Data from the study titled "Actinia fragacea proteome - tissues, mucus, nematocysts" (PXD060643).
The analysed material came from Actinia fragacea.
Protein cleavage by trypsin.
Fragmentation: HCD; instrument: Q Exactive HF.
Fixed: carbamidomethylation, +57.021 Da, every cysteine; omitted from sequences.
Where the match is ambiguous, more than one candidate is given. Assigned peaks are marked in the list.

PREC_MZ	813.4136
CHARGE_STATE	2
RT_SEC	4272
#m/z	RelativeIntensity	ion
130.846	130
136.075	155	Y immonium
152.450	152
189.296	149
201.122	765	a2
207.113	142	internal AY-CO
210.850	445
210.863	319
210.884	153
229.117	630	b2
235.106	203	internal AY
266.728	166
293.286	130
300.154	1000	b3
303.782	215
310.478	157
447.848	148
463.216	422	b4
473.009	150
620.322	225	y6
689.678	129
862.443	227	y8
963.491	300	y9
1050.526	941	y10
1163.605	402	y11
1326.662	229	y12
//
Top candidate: DIAYLSTLETLDSGK [confident]
Mods: none
Molecular formula: C71H116N16O27
Mass error: -4.3 ppm
Bond coverage: 7 of 14
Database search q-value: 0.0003
Measured neutral mass: 1624.813 Da
Order not fixed by the main ion series: D1-I2, L8-E9, T10-K15